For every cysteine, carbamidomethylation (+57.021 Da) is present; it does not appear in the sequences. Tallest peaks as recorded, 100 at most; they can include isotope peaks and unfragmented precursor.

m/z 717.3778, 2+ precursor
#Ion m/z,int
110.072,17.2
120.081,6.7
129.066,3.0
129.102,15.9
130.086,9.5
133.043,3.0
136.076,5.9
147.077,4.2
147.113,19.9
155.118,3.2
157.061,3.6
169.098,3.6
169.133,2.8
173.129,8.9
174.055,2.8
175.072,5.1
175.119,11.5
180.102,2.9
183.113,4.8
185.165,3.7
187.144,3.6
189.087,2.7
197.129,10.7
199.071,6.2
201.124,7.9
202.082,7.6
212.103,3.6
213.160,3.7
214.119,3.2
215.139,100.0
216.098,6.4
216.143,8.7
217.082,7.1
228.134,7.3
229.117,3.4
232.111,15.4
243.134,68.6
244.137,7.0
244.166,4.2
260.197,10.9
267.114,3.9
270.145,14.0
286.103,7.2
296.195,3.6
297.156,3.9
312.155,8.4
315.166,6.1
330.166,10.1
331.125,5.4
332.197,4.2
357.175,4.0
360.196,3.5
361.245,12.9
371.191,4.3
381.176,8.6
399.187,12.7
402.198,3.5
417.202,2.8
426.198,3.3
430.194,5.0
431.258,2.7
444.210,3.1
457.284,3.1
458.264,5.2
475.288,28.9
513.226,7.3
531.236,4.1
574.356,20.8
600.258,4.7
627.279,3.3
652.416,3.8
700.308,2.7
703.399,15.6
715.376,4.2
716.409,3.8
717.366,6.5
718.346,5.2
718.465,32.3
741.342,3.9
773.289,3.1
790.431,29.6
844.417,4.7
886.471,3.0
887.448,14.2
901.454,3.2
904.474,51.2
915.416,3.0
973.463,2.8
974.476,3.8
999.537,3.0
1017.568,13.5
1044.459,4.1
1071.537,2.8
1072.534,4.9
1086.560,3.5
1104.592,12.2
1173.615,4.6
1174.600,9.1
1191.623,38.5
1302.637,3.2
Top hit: LESSLNSEVNTLK [99%]
Modifications: none
Chemical formula: C60H104N16O24
Error: +0.1 ppm
Neutral mass: 1432.741 Da
Fragment ions: 129.102 = y1-18; 130.086 = y1-17; 147.077 = internal SS-28; 147.113 = y1; 157.061 = internal SS-18; 173.129 = internal SL-28; 175.072 = internal SS; 183.113 = internal SL-18; 189.087 = internal ES-28; 199.071 = internal ES-18; 201.124 = internal SL; 202.082 = internal NS; 214.119 = internal VN; 215.139 = a2; 216.098 = internal NT; 216.143 = a2 13C; 217.082 = internal ES; 228.134 = internal LN; 229.117 = internal EV; 243.134 = b2; 244.137 = b2 13C; 260.197 = y2; 297.156 = internal SLN-18; 312.155 = b3-18; 315.166 = internal SLN; 330.166 = b3; 331.125 = internal NSE; 361.245 = y3; 399.187 = b4-18; 402.198 = internal SSLN; 417.202 = b4; 430.194 = internal NSEV; 444.210 = internal LNSE; 458.264 = y4-17; 475.288 = y4; 574.356 = y5; 703.399 = y6; 790.431 = y7; 886.471 = y8-18; 887.448 = y8-17; 904.474 = y8; 1104.592 = y10; 1173.615 = y11-18; 1174.600 = y11-17; 1191.623 = y11

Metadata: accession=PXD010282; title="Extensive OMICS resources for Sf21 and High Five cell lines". Species in the dataset: Spodoptera frugiperda and Trichoplusia ni. Proteins were cut into peptides with trypsin. The peak lists were processed by MaxQuant, which moves fragments of known charge to their 1+ m/z.